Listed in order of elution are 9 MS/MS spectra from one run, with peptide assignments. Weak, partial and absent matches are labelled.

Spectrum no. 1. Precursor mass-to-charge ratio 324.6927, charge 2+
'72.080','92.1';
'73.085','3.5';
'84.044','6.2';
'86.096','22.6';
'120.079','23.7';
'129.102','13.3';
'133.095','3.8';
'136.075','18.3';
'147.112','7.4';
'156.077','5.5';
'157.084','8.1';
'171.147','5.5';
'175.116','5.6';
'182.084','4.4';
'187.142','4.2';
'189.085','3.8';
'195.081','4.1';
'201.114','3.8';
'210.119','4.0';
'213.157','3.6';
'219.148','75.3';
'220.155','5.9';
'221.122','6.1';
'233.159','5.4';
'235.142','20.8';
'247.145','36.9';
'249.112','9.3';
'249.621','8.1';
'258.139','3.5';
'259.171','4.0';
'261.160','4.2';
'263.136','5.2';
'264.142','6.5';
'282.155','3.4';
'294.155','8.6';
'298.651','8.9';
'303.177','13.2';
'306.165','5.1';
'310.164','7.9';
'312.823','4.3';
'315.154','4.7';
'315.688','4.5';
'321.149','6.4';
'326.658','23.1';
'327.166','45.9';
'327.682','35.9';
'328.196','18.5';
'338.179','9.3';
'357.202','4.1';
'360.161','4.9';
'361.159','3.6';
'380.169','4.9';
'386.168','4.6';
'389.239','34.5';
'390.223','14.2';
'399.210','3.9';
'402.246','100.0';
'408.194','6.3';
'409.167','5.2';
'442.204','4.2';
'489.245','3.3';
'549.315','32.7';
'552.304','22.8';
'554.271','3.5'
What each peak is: none
ID: unidentified

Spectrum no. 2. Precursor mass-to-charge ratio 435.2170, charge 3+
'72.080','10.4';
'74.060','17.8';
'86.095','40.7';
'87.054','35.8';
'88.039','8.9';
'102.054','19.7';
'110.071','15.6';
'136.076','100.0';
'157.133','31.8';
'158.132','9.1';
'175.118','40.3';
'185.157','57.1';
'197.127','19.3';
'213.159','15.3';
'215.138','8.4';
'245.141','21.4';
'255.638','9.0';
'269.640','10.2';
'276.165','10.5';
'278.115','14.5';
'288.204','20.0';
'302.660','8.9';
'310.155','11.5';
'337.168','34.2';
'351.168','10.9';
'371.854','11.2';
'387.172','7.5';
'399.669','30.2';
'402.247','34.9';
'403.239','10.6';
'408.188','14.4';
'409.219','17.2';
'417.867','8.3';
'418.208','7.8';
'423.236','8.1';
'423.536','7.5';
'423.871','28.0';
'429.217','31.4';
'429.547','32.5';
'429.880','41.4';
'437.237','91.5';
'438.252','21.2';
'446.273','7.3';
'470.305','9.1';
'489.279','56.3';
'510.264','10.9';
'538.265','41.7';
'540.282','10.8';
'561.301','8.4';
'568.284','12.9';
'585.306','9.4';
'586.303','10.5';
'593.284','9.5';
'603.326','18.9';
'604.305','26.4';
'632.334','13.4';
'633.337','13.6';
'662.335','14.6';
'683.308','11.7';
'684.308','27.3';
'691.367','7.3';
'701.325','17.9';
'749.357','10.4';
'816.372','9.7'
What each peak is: none
ID: not identified

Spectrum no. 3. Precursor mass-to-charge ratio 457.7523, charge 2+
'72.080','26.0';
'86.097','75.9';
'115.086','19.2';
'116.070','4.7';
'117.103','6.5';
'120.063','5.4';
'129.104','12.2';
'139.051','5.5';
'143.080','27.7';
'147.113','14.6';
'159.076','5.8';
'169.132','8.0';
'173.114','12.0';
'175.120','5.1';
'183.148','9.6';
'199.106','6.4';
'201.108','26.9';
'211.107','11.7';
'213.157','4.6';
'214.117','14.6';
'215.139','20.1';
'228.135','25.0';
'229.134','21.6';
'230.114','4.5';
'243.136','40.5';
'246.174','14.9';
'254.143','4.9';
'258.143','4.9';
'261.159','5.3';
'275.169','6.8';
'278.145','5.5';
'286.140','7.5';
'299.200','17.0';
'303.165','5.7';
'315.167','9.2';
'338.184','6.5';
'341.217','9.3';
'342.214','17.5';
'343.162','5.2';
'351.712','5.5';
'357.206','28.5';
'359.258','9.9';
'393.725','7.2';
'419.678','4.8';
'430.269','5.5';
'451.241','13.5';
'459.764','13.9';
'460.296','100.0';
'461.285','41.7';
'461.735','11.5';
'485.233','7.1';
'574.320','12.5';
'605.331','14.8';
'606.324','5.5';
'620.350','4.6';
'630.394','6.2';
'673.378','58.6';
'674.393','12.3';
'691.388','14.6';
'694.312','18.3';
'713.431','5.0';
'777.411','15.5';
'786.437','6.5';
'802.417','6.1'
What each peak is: none
ID: unidentified

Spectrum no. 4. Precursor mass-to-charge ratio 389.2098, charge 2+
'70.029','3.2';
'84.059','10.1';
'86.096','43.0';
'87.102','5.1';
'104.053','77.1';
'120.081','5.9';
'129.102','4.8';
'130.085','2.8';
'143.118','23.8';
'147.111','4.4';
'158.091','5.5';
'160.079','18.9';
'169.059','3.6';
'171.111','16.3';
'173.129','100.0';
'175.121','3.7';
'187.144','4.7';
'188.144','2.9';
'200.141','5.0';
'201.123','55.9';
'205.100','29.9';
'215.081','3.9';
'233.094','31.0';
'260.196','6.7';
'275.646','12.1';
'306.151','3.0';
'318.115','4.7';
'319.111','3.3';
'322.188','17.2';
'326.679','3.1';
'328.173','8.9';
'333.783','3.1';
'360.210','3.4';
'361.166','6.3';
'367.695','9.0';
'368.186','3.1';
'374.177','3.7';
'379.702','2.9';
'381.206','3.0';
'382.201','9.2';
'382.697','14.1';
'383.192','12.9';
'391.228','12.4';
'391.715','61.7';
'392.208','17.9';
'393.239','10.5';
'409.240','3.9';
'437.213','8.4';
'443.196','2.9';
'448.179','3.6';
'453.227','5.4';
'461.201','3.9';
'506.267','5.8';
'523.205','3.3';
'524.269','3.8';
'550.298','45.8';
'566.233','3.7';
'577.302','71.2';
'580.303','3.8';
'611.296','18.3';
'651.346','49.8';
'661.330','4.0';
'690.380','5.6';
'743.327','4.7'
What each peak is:
mz,ion
147.11,y1 +K
260.20,y2 +I
506.27,y4 +DM
577.30,y5 +A
690.38,y6 +L
201.12,b2 +SL
129.10,y1-18
130.09,y1-17
173.13,a2
86.10,L/I immonium
104.05,M immonium
ID: SLADMIK
Match probability: 75%

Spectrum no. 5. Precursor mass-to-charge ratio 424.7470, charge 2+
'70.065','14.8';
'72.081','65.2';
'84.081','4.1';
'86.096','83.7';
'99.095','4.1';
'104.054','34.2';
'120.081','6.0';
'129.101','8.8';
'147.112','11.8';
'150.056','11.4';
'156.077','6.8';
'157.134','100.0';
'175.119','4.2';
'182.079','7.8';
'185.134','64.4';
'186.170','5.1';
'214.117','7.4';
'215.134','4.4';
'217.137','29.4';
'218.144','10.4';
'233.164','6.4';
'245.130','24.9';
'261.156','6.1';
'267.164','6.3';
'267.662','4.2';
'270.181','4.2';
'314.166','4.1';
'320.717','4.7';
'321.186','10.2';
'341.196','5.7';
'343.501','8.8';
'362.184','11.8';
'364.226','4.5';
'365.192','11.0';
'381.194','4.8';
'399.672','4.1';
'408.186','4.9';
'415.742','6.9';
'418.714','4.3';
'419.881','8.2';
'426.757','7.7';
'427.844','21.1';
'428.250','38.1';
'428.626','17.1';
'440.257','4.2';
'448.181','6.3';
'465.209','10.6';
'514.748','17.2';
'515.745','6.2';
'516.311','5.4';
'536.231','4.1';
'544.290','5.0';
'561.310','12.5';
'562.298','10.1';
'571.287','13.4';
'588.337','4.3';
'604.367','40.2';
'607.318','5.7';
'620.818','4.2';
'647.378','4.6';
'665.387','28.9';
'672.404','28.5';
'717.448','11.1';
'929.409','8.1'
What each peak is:
mz,ion
147.11,y1 +K
604.37,y6
717.45,y7 +L
245.13,b2 +ML
129.10,y1-18
217.14,a2
415.74,parent-18^2+
84.08,K-17 immonium
86.10,L/I immonium
104.05,M immonium
ID: MLGILSSK
Match probability: 30%

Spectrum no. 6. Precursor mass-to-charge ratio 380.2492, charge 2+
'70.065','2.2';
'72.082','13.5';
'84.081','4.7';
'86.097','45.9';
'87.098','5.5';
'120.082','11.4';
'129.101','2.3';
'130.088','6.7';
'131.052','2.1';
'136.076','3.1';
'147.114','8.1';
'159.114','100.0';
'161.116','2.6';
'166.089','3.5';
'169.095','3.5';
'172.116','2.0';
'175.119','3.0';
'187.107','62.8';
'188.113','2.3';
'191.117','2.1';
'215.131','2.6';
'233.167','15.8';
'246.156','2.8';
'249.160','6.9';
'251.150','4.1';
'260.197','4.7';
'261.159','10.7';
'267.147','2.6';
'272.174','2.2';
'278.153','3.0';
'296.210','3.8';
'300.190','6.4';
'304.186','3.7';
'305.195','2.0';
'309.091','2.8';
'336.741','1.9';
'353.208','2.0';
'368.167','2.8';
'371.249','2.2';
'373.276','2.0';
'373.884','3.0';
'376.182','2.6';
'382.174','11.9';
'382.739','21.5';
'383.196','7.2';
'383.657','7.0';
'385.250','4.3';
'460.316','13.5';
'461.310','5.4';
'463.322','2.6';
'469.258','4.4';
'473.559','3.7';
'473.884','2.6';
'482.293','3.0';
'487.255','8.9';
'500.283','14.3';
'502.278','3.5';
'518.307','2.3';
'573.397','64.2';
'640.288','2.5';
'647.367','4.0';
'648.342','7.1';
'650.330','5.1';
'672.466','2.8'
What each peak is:
mz,ion
147.11,y1 +K
260.20,y2 +L
373.28,y3 +I
460.32,y4 +S
573.40,y5 +I
672.47,y6 +V
336.74,y6^2+
187.11,b2 +SV
300.19,b3 +I
129.10,y1-18
130.09,y1-17
169.10,b2-18
482.29,b5-18
159.11,a2
371.25,parent-18^2+
72.08,V immonium
84.08,K-17 immonium
86.10,L/I immonium
ID: SVISILK
Match probability: 85%

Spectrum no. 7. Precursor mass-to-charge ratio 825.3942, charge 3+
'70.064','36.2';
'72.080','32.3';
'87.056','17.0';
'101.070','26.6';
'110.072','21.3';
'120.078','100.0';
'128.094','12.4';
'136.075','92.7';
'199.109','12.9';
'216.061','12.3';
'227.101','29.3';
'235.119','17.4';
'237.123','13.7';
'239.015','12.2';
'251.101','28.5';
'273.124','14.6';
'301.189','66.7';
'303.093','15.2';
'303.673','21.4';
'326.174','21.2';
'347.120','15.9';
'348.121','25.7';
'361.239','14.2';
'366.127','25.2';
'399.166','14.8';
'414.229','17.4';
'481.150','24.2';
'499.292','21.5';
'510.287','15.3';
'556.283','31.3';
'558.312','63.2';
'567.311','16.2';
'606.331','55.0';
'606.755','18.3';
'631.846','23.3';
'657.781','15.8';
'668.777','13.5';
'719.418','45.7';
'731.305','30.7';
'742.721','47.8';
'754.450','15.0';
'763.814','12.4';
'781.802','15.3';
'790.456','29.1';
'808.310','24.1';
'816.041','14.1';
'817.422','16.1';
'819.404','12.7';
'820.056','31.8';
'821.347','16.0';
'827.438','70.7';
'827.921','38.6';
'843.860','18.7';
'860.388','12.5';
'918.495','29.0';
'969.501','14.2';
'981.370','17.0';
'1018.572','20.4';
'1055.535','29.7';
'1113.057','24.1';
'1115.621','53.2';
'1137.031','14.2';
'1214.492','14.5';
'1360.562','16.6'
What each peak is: none
ID: unassigned

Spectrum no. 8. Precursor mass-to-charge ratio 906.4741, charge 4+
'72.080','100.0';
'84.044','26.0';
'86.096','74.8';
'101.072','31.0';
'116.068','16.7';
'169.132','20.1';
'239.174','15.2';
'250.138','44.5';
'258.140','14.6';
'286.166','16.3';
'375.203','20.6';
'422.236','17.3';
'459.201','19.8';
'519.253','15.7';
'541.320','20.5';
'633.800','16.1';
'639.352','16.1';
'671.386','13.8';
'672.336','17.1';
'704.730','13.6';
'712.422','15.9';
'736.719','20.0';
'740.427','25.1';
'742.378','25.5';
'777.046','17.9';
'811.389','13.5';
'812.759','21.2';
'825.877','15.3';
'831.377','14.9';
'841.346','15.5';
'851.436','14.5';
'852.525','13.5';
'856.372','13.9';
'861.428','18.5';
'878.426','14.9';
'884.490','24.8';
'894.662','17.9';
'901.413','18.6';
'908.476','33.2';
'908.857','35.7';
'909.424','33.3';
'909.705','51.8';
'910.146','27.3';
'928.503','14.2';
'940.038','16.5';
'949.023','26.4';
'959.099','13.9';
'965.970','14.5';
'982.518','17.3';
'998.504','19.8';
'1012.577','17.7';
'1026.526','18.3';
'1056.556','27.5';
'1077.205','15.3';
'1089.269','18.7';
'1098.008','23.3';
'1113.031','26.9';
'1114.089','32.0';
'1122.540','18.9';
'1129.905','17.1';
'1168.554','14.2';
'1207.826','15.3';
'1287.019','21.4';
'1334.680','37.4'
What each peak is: none
ID: not identified

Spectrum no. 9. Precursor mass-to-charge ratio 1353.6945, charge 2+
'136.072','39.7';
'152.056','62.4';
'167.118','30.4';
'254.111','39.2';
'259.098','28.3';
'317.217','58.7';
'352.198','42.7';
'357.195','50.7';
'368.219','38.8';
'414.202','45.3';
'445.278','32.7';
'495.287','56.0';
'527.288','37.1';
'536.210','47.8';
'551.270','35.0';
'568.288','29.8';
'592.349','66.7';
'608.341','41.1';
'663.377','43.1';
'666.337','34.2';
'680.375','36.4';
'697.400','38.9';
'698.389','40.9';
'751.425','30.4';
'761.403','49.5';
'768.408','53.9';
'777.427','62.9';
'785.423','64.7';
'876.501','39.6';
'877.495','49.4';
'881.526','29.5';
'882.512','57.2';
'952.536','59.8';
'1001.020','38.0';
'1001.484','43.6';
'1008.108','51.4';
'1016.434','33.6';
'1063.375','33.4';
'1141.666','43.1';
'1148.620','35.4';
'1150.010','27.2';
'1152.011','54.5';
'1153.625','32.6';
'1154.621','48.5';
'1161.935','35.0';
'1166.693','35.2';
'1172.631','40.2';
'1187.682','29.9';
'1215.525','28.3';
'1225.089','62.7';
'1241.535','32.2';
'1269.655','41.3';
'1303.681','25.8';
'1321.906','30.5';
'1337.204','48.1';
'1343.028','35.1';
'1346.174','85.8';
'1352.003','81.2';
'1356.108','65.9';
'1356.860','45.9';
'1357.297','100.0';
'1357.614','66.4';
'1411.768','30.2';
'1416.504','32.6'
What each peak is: none
ID: no peptide assigned

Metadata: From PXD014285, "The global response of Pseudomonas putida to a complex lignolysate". This one is from Pseudomonas putida KT2440. Sample details: strain: KT2440; material: cell pellet; time: 10 hours. The sample was digested using trypsin. Which instrument? 6550 iFunnel Q-TOF LC/MS.